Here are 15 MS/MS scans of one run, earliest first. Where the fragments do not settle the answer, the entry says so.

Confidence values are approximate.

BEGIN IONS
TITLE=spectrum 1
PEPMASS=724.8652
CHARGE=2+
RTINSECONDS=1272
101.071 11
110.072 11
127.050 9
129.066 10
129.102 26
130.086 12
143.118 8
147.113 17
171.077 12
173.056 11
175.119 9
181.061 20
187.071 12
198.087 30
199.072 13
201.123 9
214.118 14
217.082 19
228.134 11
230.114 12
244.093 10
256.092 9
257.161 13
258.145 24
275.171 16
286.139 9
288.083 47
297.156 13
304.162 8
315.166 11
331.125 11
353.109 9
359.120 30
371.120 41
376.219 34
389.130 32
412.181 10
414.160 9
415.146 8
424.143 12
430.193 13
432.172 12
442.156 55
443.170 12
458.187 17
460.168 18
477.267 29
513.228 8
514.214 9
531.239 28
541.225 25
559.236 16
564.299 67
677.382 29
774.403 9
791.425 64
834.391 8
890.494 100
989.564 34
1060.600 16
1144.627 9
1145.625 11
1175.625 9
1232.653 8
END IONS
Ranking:
1. TN[+0.9840]GDAVVNISTTQK | 98%
Precursor mass error: +0.3 ppm
Backbone bonds with an ion: 12 of 13
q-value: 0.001
Stretches of unproven order: T1-N2
Fragment matches:
- imm. Q, 101.07
- y1-18, 129.10
- y1-17, 130.09
- y1, 147.11
- int N[+0.9840]G, 173.06
- int DA, 187.07
- b2-18, 199.07
- int IS, 201.12
- int VN, 214.12
- b2, 217.08
- int NI, 228.13
- int TQ, 230.11
- int GDA, 244.09
- b3-18, 256.09
- y2-18, 257.16
- y2-17, 258.15
- y2, 275.17
- int DAV, 286.14
- int N[+0.9840]GD, 288.08
- int NIS-18, 297.16
- int NIS, 315.17
- int N[+0.9840]GDA, 359.12
- b4-18, 371.12
- y3, 376.22
- b4, 389.13
- a5, 432.17
- b5-18, 442.16
- b5, 460.17
- y4, 477.27
- a6, 531.24
- b6-18, 541.23
- b6, 559.24
- y5, 564.30
- y6, 677.38
- y7-17, 774.40
- y7, 791.43
- y8, 890.49
- y9, 989.56
- y10, 1060.60
- y11, 1175.63
- y12, 1232.65

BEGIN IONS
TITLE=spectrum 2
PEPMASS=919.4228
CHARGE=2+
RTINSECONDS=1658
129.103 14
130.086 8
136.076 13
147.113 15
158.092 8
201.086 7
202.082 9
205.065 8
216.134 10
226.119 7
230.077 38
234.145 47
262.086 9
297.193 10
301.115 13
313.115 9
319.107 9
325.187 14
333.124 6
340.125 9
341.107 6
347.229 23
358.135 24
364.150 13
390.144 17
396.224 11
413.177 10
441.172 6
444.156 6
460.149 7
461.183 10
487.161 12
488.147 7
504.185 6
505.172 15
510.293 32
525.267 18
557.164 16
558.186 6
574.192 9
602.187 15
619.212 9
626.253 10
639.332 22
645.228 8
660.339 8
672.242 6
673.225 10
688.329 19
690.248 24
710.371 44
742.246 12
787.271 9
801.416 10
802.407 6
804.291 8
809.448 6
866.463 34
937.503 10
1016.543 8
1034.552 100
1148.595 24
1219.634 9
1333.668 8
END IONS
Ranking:
1. [+57.0215]-GDAGM[+15.9949]NANPAGVAEYLSK | 35%
2. GD[+57.0215]AGM[+15.9949]NANPAGVAEYLSK | 25%
Localization is not certain.
Fragment matches for the first candidate:
- y1-18, 129.10
- y1-17, 130.09
- imm. Y, 136.08
- y1, 147.11
- int AE, 201.09
- a2, 202.08
- int GM[+15.9949], 205.07
- y2-18, 216.13
- int PAG, 226.12
- b2, 230.08
- y2, 234.15
- int M[+15.9949]N, 262.09
- b3, 301.12
- int GM[+15.9949]N, 319.11
- int PAGV, 325.19
- int M[+15.9949]NA, 333.12
- b4-18, 340.13
- y3, 347.23
- b4, 358.14
- int AEY, 364.15
- int AGM[+15.9949]N, 390.14
- int PAGVA, 396.22
- b5-64, 441.17
- b5-18, 487.16
- b5, 505.17
- y4, 510.29
- int PAGVAE, 525.27
- b6-17, 602.19
- b6, 619.21
- b7-64, 626.25
- y5, 639.33
- b7-18, 672.24
- b7-17, 673.23
- b7, 690.25
- y6, 710.37
- b8-17, 787.27
- b8, 804.29
- y7, 809.45
- y8, 866.46
- y9, 937.50
- y10-18, 1016.54
- y10, 1034.55
- y11, 1148.60
- y12, 1219.63
- y13, 1333.67

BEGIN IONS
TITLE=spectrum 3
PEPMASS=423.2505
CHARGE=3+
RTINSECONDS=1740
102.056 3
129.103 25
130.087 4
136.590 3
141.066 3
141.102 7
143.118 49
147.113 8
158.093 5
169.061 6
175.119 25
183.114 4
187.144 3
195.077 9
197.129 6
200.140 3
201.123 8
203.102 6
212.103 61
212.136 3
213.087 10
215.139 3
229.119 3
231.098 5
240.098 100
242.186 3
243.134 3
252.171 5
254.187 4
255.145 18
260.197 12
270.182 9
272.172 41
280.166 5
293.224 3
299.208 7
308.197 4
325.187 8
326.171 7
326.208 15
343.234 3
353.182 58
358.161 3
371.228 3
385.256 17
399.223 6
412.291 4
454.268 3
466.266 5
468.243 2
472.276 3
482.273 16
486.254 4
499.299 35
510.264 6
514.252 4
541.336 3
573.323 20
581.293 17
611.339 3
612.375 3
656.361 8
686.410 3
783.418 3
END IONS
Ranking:
1. [+57.0215]-LKLEDLNLPR | 70%
Fragment matches:
- imm. E, 102.06
- y2^2, 136.59
- b2-18^2, 141.10
- a1, 143.12
- y1-17, 158.09
- y1, 175.12
- y2-17, 255.15
- y2, 272.17
- b2, 299.21
- int NLP, 325.19
- int LED, 358.16
- int KLE, 371.23
- y3, 385.26
- b3, 412.29
- y4-17, 482.27
- int KLED, 486.25
- y4, 499.30
- b4, 541.34
- b5, 656.36

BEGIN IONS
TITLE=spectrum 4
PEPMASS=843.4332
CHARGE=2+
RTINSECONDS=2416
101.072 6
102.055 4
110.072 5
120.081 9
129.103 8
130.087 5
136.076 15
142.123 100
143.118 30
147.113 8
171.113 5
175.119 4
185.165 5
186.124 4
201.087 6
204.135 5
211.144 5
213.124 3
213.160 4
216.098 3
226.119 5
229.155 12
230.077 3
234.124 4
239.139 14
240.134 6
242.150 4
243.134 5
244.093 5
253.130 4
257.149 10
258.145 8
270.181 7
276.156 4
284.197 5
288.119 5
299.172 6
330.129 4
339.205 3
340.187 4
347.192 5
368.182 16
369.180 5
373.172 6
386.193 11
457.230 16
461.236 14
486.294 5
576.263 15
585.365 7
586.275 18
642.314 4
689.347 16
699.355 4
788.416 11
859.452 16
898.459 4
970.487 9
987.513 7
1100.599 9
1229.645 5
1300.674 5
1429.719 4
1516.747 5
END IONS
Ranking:
1. VLGLLE[+57.0215]DLAENDAEK | 10%
2. VLGLLEDLAE[+57.0215]NDAEK | 10%
3. VLGLLED[+57.0215]LAENDAEK | 10%
4. [+57.0215]-VLGLLEDLAENDAEK | 5%
Localization is not certain.
Fragment matches for the first candidate:
- imm. E, 102.06
- y1-18, 129.10
- y1-17, 130.09
- y1, 147.11
- a2, 185.17
- b2, 213.16
- y2-18, 258.15
- b3, 270.18
- y2, 276.16
- y3, 347.19
- y5, 576.26

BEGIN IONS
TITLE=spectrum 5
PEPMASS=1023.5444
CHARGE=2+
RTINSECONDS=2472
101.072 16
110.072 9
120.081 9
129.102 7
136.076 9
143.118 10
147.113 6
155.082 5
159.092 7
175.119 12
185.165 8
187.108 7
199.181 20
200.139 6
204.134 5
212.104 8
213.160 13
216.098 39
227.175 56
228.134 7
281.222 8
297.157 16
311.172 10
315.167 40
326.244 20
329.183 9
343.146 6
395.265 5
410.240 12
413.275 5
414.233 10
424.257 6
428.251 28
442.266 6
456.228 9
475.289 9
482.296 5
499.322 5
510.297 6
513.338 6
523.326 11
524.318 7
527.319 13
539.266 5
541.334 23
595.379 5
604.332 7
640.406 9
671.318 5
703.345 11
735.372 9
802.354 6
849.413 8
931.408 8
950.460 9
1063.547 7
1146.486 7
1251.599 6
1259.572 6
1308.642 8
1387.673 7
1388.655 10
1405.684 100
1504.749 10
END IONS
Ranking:
1. ILVSQVPGGMLTNMESQLK via the M+1 peak | 99%
Backbone bonds with an ion: 14 of 18
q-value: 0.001
Stretches of unproven order: G9-M10, S16-L18
Fragment matches:
- imm. Q, 101.07
- y1-18, 129.10
- y1, 147.11
- int PG, 155.08
- int LV-28, 185.17
- int VS, 187.11
- a2, 199.18
- int QV-28, 200.14
- int PGG, 212.10
- int LV, 213.16
- int SQ, 216.10
- b2, 227.18
- int QV, 228.13
- int VSQ-18, 297.16
- int VPGG, 311.17
- int VSQ, 315.17
- b3, 326.24
- int LTN, 329.18
- int PGGM, 343.15
- b4-18, 395.27
- b4, 413.28
- int VSQV, 414.23
- int LVSQ, 428.25
- int PGGML, 456.23
- y4, 475.29
- a5, 513.34
- b5-18, 523.33
- b5, 541.33
- y5, 604.33
- b6, 640.41
- y13^2, 703.35
- y6, 735.37
- y7, 849.41
- y8, 950.46
- y9, 1063.55
- y11, 1251.60
- y12, 1308.64
- y13-18, 1387.67
- y13-17, 1388.66
- y13, 1405.68
- y14, 1504.75

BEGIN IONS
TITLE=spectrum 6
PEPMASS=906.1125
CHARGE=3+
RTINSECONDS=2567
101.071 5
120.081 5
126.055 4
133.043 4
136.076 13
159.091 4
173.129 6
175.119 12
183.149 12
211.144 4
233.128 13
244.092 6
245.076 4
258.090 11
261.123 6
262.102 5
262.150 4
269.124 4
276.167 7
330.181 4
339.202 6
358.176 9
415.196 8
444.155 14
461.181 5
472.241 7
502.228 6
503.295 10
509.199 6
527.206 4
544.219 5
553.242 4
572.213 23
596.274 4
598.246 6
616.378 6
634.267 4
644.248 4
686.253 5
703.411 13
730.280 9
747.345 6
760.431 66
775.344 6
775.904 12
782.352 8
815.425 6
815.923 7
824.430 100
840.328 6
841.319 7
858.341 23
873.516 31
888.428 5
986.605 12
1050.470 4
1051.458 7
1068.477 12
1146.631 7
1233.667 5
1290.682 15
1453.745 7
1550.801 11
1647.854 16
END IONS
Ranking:
1. ATNPC[+57.0215]GEQPLPPYGSC[+57.0215]LLGSINLTR via the M+1 peak | 99%
Backbone bonds with an ion: 17 of 24
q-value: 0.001
Stretches of unproven order: A1-C5, G6-E7, P9-L10, N22-L23
Fragment matches:
- imm. Q, 101.07
- imm. C(cam), 133.04
- imm. Y, 136.08
- y1, 175.12
- int PL-28, 183.15
- int PL, 211.14
- int PY-28, 233.13
- int PC[+57.0215], 258.09
- int PY, 261.12
- b3-18, 269.12
- y2, 276.17
- int QPL, 339.20
- int PPY, 358.18
- int PPYG, 415.20
- int PC[+57.0215]GE, 444.16
- int PPYGS, 502.23
- y4, 503.30
- b5, 544.22
- int PC[+57.0215]GEQ, 572.21
- y5, 616.38
- y6, 703.41
- b7, 730.28
- y7, 760.43
- y14^2, 775.90
- y15-18^2, 815.43
- y15-17^2, 815.92
- y15^2, 824.43
- b8-18, 840.33
- b8-17, 841.32
- b8, 858.34
- y8, 873.52
- y9, 986.61
- b10-18, 1050.47
- b10-17, 1051.46
- b10, 1068.48
- y10, 1146.63
- y11, 1233.67
- y12, 1290.68
- y13, 1453.75
- y14, 1550.80
- y15, 1647.85

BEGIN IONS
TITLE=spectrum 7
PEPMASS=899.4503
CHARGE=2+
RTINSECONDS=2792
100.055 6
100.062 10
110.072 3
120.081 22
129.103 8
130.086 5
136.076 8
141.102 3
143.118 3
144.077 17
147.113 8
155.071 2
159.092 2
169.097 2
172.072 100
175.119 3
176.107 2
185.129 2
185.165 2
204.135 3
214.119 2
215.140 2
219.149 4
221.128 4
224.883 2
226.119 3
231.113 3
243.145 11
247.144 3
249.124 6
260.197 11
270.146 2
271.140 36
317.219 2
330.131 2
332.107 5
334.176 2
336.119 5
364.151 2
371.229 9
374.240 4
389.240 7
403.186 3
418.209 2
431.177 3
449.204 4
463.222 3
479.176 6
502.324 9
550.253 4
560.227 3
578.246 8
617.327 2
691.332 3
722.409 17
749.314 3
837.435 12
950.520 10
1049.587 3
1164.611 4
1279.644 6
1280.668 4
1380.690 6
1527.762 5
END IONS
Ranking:
1. [+57.0215]-GGVFTDDVIDGYIELK | 75%
Fragment matches:
- imm. F, 120.08
- y1-18, 129.10
- y1-17, 130.09
- imm. Y, 136.08
- a2, 144.08
- y1, 147.11
- b2, 172.07
- int VF-28, 219.15
- int FT-28, 221.13
- int FT-18, 231.11
- a3, 243.15
- int VF, 247.14
- int FT, 249.12
- y2, 260.20
- b3, 271.14
- int DDV, 330.13
- int TDD, 332.11
- int GYI, 334.18
- int DGY, 336.12
- int FTD, 364.15
- y3-18, 371.23
- y3, 389.24
- b4, 418.21
- int TDDV, 431.18
- int IDGY, 449.20
- int VFTD, 463.22
- int FTDD, 479.18
- y4, 502.32
- y6, 722.41
- b7, 749.31
- y7, 837.44
- y8, 950.52
- y9, 1049.59
- y10, 1164.61
- y11, 1279.64
- y12, 1380.69
- y13, 1527.76

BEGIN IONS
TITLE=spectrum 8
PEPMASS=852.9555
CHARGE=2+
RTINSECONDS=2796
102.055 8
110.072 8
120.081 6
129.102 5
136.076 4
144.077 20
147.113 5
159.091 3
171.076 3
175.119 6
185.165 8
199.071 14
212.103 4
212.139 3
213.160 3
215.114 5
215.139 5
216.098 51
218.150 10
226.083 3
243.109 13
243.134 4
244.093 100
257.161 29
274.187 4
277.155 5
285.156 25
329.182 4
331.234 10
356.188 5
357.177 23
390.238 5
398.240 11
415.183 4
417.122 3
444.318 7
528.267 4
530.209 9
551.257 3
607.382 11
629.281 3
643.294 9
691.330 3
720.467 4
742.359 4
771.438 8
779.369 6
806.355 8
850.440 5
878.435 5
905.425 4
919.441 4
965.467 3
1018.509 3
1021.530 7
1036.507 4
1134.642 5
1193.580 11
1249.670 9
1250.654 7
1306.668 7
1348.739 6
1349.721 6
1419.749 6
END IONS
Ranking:
1. [+57.0215]-GEIVDGDELIYIIAK | 70%
Fragment matches:
- imm. E, 102.06
- y1-18, 129.10
- imm. Y, 136.08
- y1, 147.11
- int IV-28, 185.17
- int IV, 213.16
- int EI-28, 215.14
- a2, 216.10
- y2, 218.15
- b2-18, 226.08
- int EI, 243.13
- b2, 244.09
- int IY, 277.16
- a3, 329.18
- y3, 331.23
- b3, 357.18
- int LIY, 390.24
- int GDEL, 415.18
- int DGDE, 417.12
- y4, 444.32
- y5, 607.38
- y6, 720.47
- y10, 1134.64
- y11, 1249.67
- y12, 1348.74

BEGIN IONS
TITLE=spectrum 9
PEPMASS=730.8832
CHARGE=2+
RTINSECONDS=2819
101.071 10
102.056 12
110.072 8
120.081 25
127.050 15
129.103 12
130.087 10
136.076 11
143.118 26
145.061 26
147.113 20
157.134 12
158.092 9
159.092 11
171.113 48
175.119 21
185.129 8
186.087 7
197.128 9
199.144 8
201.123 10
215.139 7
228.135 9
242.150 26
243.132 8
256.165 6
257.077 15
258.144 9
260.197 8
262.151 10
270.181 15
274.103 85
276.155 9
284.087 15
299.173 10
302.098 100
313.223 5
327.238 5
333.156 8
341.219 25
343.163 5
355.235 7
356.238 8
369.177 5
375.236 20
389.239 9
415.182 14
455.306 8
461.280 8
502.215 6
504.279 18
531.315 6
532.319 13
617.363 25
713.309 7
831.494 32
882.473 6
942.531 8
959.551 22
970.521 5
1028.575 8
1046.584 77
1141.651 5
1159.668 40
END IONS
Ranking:
1. [+57.0215]-DELSQTLLELSR | 55%
2. DE[+57.0215]LSQTLLELSR | 10%
3. D[+57.0215]ELSQTLLELSR | 5%
Localization is not certain.
Fragment matches for the first candidate:
- imm. Q, 101.07
- imm. E, 102.06
- a1, 145.06
- y1-17, 158.09
- y1, 175.12
- int TL-18, 197.13
- int LS, 201.12
- int TL, 215.14
- int EL, 243.13
- y2, 262.15
- a2, 274.10
- b2-18, 284.09
- b2, 302.10
- y3, 375.24
- b3, 415.18
- b4, 502.22
- y4, 504.28
- y5, 617.36
- b6-18, 713.31
- y7, 831.49
- y8-17, 942.53
- y8, 959.55
- y9-18, 1028.58
- y9, 1046.58
- y10-18, 1141.65
- y10, 1159.67

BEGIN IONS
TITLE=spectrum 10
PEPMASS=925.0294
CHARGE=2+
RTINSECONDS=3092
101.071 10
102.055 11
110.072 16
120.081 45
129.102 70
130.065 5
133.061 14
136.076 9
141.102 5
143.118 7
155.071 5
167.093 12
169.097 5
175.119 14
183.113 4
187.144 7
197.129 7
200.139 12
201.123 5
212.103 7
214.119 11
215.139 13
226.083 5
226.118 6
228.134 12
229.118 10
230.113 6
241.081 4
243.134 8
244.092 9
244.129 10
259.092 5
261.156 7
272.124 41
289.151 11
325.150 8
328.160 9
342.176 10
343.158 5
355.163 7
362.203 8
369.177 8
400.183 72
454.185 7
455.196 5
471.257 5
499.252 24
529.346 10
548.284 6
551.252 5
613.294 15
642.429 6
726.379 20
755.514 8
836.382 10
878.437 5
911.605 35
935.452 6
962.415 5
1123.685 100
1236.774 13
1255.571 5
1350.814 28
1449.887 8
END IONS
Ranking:
1. [+57.0215]-VDQVNLPDGVILGALIR | 75%
Fragment matches:
- imm. Q, 101.07
- a1, 129.10
- y1, 175.12
- int QV-28, 200.14
- int VN, 214.12
- int QV, 228.13
- int DQ, 244.09
- a2, 244.13
- b2, 272.12
- int QVN, 342.18
- int PDGV, 369.18
- b3, 400.18
- a4, 471.26
- b4, 499.25
- y5, 529.35
- b5, 613.29
- y6, 642.43
- b6, 726.38
- y7, 755.51
- y9, 911.61
- y11, 1123.69
- y12, 1236.77
- y13, 1350.81
- y14, 1449.89

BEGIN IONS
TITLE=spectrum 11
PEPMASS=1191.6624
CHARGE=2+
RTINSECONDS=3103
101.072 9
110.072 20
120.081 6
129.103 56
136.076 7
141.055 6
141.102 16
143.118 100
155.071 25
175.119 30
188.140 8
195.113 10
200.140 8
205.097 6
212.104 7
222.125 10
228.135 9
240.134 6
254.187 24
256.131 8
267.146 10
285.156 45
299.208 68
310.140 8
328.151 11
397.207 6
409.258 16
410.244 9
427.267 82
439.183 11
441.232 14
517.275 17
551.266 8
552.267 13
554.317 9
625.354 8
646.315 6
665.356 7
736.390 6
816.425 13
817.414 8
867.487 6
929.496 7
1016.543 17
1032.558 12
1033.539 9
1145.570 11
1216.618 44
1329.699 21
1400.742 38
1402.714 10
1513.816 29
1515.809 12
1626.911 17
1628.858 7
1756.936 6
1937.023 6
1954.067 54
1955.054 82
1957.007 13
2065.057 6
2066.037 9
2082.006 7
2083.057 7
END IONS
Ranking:
1. [+57.0215]-LKQVTEIIAIAESLGLENIDR | 65%
2. LK[+57.0215]QVTEIIAIAESLGLENIDR | 5%
Localization is not certain.
Fragment matches for the first candidate:
- imm. Q, 101.07
- a1, 143.12
- y1, 175.12
- int QV-28, 200.14
- int QV, 228.14
- b2, 299.21
- b3-18, 409.26
- b3-17, 410.24
- b3, 427.27
- y4, 517.28
- y5, 646.32
- y12^2, 665.36
- y7, 816.43
- y8, 929.50
- y9, 1016.54
- y10, 1145.57
- y11, 1216.62
- y12, 1329.70
- y13, 1400.74
- y14, 1513.82
- y15, 1626.91

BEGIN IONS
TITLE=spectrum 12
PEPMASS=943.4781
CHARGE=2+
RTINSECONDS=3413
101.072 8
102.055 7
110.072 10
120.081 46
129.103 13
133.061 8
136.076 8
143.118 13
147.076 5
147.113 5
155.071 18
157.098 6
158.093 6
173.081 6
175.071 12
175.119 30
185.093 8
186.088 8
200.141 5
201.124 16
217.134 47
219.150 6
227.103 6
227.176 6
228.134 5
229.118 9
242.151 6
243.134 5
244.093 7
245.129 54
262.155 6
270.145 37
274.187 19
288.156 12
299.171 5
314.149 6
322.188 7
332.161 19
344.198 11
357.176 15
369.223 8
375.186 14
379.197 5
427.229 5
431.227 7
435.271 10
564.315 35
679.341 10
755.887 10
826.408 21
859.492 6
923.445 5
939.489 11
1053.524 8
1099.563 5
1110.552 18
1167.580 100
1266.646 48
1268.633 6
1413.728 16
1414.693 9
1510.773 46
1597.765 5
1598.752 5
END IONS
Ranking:
1. SSLSPFVGGNLFDELFR via the M+1 peak | 99%
Backbone bonds with an ion: 15 of 16
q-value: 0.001
Stretches of unproven order: none
Fragment matches:
- imm. E, 102.06
- imm. F, 120.08
- int VG-28, 129.10
- a2, 147.08
- int VG, 157.10
- y1-17, 158.09
- b2, 175.07
- y1, 175.12
- int SP, 185.09
- int NL-28, 200.14
- int SL, 201.12
- int PF-28, 217.13
- int NL, 228.13
- int EL, 243.13
- int PF, 245.13
- b3-18, 270.15
- b3, 288.16
- int SPF-18, 314.15
- y2, 322.19
- int SPF, 332.16
- int PFV, 344.20
- b4-18, 357.18
- b4, 375.19
- int SPFV, 431.23
- y3, 435.27
- y4, 564.32
- y5, 679.34
- y13^2, 755.89
- y6, 826.41
- y7, 939.49
- y8, 1053.52
- y9, 1110.55
- y10, 1167.58
- y11, 1266.65
- y12, 1413.73
- y13, 1510.77

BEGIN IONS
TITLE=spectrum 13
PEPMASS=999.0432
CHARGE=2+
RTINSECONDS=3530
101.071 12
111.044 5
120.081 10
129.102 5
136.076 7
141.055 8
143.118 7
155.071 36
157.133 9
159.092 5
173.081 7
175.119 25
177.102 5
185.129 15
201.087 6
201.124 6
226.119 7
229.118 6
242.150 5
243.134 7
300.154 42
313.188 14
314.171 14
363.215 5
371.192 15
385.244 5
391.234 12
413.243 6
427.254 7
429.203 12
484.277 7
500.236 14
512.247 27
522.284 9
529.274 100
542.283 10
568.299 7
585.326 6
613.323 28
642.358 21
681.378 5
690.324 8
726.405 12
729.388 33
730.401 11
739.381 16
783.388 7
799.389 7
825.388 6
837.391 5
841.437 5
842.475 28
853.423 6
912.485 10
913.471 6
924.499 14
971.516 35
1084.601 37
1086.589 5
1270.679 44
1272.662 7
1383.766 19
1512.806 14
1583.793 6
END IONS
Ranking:
1. IADLAELWLEISIPQER via the M+1 peak | 99%
Backbone bonds with an ion: 13 of 16
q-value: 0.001
Stretches of unproven order: I1-A2, P14-E16
Fragment matches:
- imm. Q, 101.07
- a2, 157.13
- imm. W, 159.09
- y1, 175.12
- b2, 185.13
- int AE, 201.09
- int IS, 201.12
- int PQ, 226.12
- int DL, 229.12
- int EL, 243.13
- b3, 300.15
- int LAE, 314.17
- int ADLA, 371.19
- a4, 385.24
- b4, 413.24
- int LAEL, 427.25
- b5, 484.28
- y4-17, 512.25
- y4, 529.27
- a6, 585.33
- b6, 613.32
- y5, 642.36
- b7, 726.41
- y6, 729.39
- y7, 842.48
- b8, 912.49
- y8, 971.52
- y9, 1084.60
- y10, 1270.68
- y11, 1383.77
- y12, 1512.81

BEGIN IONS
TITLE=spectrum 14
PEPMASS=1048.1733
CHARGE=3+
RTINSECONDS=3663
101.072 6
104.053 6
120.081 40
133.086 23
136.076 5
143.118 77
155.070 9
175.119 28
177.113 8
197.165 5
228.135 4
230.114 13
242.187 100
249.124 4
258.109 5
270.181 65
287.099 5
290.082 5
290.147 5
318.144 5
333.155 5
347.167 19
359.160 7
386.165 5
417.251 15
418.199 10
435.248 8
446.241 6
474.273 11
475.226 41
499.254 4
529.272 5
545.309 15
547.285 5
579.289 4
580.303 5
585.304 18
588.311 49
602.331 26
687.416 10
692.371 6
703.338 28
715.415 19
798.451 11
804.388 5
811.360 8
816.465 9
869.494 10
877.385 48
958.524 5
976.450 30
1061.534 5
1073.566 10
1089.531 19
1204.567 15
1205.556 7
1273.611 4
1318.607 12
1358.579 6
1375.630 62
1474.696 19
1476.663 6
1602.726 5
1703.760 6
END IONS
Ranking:
1. [+43.0058]-TVNIGGLNPDYPGDQWHAAISRMTVAC[+57.0215]R | 35%
Fragment matches:
- imm. Q, 101.07
- imm. M, 104.05
- imm. Y, 136.08
- y1, 175.12
- y9^2, 547.29
- b6, 585.30

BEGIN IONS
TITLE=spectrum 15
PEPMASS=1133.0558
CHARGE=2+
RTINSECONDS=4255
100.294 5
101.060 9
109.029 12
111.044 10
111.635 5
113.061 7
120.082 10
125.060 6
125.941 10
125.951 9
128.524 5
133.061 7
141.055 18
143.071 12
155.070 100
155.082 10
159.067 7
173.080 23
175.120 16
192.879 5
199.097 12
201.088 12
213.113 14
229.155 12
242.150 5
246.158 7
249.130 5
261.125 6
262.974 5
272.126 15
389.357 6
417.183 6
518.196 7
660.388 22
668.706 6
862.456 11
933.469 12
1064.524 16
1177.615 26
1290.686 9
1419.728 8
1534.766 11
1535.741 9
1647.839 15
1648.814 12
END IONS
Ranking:
1. AEAMDVIDEIIMASDAIMVAR via the M+1 peak | 99%
Backbone bonds with an ion: 14 of 20
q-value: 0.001
Stretches of unproven order: A1-E2, M4-D5, S14-D15, A16-V19
Fragment matches:
- y1, 175.12
- b2, 201.09
- y2, 246.16
- b3, 272.13
- int AMDV, 417.18
- b5, 518.20
- y6, 660.39
- y8, 862.46
- y9, 933.47
- y10, 1064.52
- y11, 1177.62
- y12, 1290.69
- y13, 1419.73
- y14, 1534.77
- y15, 1647.84

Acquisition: Sample organism: Methylomonas sp. Cell lysate proteins (100 µg) in TEAB reduced with DTT, alkylated with IAA, trypsin-digested, desalted on Oasis HLB; nanoLC on PepMap C18 50 cm, 130 min gradient; Q Exactive Plus positive mode, data-dependent top 12. Sample details: strain: DH-1; material: cells; medium: nitrate mineral salts medium with 20% methane. Protein digestion was performed with trypsin. Instrument: Q Exactive Plus, HCD.